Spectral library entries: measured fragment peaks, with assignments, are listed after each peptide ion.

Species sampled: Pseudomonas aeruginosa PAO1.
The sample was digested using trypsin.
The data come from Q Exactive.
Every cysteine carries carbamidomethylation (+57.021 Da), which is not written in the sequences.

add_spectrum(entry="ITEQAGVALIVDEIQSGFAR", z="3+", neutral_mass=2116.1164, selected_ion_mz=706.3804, productMz=[159.091, 175.118, 185.164, 187.144, 197.128, 213.159, 215.102, 215.138, 228.133, 242.149, 245.076, 246.155, 298.211, 324.166, 326.170, 328.186, 341.217, 344.144, 358.160, 359.155, 385.705, 393.223, 412.255, 430.192, 442.246, 450.245, 454.301, 457.228, 472.240, 498.790, 510.770, 512.310, 525.339, 537.277, 543.274, 568.268, 586.280, 600.297, 639.308, 647.324, 648.311, 657.318, 665.335, 681.356, 699.366, 742.410, 752.389, 770.403, 778.418, 784.411, 837.881, 855.493, 865.475, 883.486, 889.445, 907.461, 996.570, 1004.475, 1005.470, 1020.525, 1022.488, 1103.544, 1121.555, 1234.640], h=[10, 17, 6, 7, 7, 4, 14, 10, 6, 8, 18, 12, 4, 5, 4, 9, 6, 15, 4, 7, 7, 12, 6, 6, 9, 38, 4, 7, 5, 9, 4, 4, 7, 79, 8, 5, 9, 6, 5, 9, 17, 10, 100, 7, 21, 4, 13, 55, 51, 5, 4, 7, 14, 55, 8, 39, 17, 8, 8, 6, 100, 6, 66, 14], label=["", "y1+", "internal IV-CO", "a2+", "b2-H2O+", "internal IV", "internal VD", "b2+", "internal AGV", "internal IQ", "internal DE", "y2+", "internal ALI", "y6-H2O++", "b3-H2O+", "internal IVD", "internal GVAL", "internal VDE", "internal DEI", "internal TEQ", "", "y3+", "", "internal TEQA", "", "y4+", "", "internal IVDE", "b4+", "", "", "", "", "y5+", "b5+", "", "", "b6+", "", "y6-H2O+", "y6-NH3+", "", "y6+", "b7-H2O+", "b7+", "a8+", "b8-H2O+", "b8+", "y7+", "", "", "a9+", "b9-H2O+", "b9+", "y8-H2O+", "y8+", "b10+", "y9-H2O+", "y9-NH3+", "", "y9+", "y10-H2O+", "y10+", "y11+"])
Probability correct: 99%

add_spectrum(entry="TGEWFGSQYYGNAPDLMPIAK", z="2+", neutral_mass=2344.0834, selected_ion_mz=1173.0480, productMz=[169.097, 183.149, 211.143, 218.149, 252.134, 282.181, 288.117, 316.127, 351.202, 373.150, 390.167, 410.275, 428.286, 440.249, 446.203, 474.197, 559.326, 576.245, 593.270, 603.258, 621.265, 672.408, 678.284, 841.337, 845.346, 875.367, 884.489, 893.377, 894.387, 955.526, 1056.438, 1057.456, 1069.579, 1070.568, 1091.538, 1126.591, 1164.073, 1164.561, 1289.656, 1297.560, 1338.642, 1346.672, 1347.160, 1403.704, 1438.718, 1439.221, 1452.719, 1461.608, 1488.743, 1539.769, 1558.252, 1563.767, 1564.745, 1574.781, 1575.301, 1580.777, 1623.801, 1624.325, 1667.797, 1699.853, 1707.798, 1724.823, 1871.882, 1872.894], h=[5, 3, 5, 17, 9, 11, 20, 5, 7, 5, 6, 5, 100, 5, 6, 17, 16, 5, 5, 5, 12, 15, 5, 4, 3, 6, 52, 4, 5, 17, 8, 6, 9, 4, 5, 38, 7, 14, 36, 5, 5, 11, 38, 10, 5, 17, 24, 6, 7, 7, 3, 7, 5, 4, 5, 7, 7, 6, 10, 5, 5, 29, 8, 12], label=["internal AP", "internal PI-CO", "internal PI", "y2+", "", "internal PIA", "b3+", "internal EW", "", "internal GEW", "", "y4-H2O+", "y4+", "", "a4+", "b4+", "y5+", "", "a5+", "b5-H2O+", "b5+", "y6+", "b6+", "", "", "b8-H2O+", "y8+", "b8+", "b8+ isotope", "y9+", "b9+", "", "y10+", "", "", "y11+", "", "", "y12+", "", "", "", "", "", "", "", "y13+", "b13+", "", "", "", "", "", "", "", "y14+", "", "", "y15+", "", "y16-NH3+", "y16+", "y17+", "y17+ isotope"])
Probability correct: 99%

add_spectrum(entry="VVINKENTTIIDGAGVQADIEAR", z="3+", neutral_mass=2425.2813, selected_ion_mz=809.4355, productMz=[171.149, 175.119, 178.052, 186.087, 199.144, 200.139, 210.025, 210.044, 228.134, 229.117, 242.148, 243.108, 246.155, 285.156, 286.139, 303.178, 311.171, 312.226, 328.197, 372.188, 375.196, 392.701, 450.246, 482.267, 488.280, 491.272, 547.815, 548.309, 579.778, 603.309, 613.299, 674.346, 675.339, 687.364, 712.379, 783.405, 784.391, 785.382, 801.411, 802.404, 859.438, 896.486, 898.500, 901.474, 916.472, 958.493, 963.522, 981.532, 999.554, 1003.494, 1029.534, 1030.524, 1060.519, 1086.552, 1094.628, 1095.612, 1112.630, 1147.547, 1184.572, 1201.578, 1262.581, 1314.656, 1375.664, 1376.689], h=[37, 18, 8, 4, 35, 5, 55, 5, 12, 6, 4, 29, 26, 7, 5, 4, 4, 4, 7, 4, 6, 6, 11, 7, 25, 13, 15, 4, 4, 25, 10, 52, 6, 5, 15, 7, 7, 13, 14, 97, 4, 6, 7, 23, 18, 100, 5, 20, 21, 6, 20, 6, 20, 57, 15, 6, 20, 39, 6, 57, 55, 25, 7, 6], label=["a2+", "y1+", "", "internal GAG", "b2+", "internal IN-CO", "", "", "internal IN", "internal ID", "", "", "y2+", "internal GVQ", "internal IDG", "", "", "b3+", "", "internal NKE", "y3+", "y7-H2O++", "", "", "y4+", "b9-H2O++", "b10-H2O++", "b10-NH3++", "", "y5+", "", "y6+", "", "", "", "", "y7-H2O+", "y7-NH3+", "", "y7+", "", "", "b8+", "y8+", "", "y9+", "", "b9-H2O+", "b9+", "", "y10+", "", "", "y11+", "b10-H2O+", "b10-NH3+", "b10+", "", "", "y12+", "", "y13+", "", ""])
Probability correct: 99%

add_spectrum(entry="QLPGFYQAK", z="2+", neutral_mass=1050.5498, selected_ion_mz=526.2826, productMz=[83.060, 84.045, 84.081, 86.097, 92.017, 101.071, 104.053, 110.072, 120.081, 129.066, 129.102, 130.087, 136.076, 141.066, 147.113, 155.082, 158.093, 160.043, 169.061, 169.134, 175.120, 178.053, 179.038, 186.087, 196.144, 197.128, 207.113, 210.025, 211.010, 212.041, 213.160, 214.155, 215.138, 218.150, 221.128, 224.139, 225.124, 242.150, 243.132, 244.167, 249.124, 302.151, 314.210, 329.182, 370.215, 378.165, 379.168, 405.711, 465.216, 509.282, 517.283, 547.322, 559.282, 593.276, 608.350, 656.342, 664.311, 672.375, 710.387, 713.362, 801.417, 802.415, 809.444, 810.416], h=[5, 14, 17, 39, 18, 12, 7, 13, 30, 11, 49, 5, 36, 5, 17, 6, 5, 5, 6, 14, 13, 49, 5, 22, 58, 66, 21, 30, 5, 13, 5, 100, 24, 7, 45, 29, 7, 21, 11, 6, 19, 12, 6, 5, 8, 7, 7, 71, 5, 15, 7, 16, 30, 8, 5, 5, 6, 7, 17, 31, 13, 18, 5, 96], label=["", "immonium Q-NH3", "immonium K-NH3", "immonium L/I", "", "a1+", "", "", "immonium F", "", "y1-H2O+", "y1-NH3+", "immonium Y", "", "y1+", "internal PG", "", "", "", "", "", "", "", "", "", "", "", "", "", "", "", "a2+", "", "y2+", "", "b2-H2O+", "b2-NH3+", "b2+", "", "", "", "internal PGF", "", "y3-NH3+", "", "", "", "y7++", "internal PGFY", "", "parent-H2O++", "", "", "internal PGFYQ", "", "y5+", "internal PGFYQA", "", "", "y6+", "", "", "", "y7+"])
Probability correct: 99%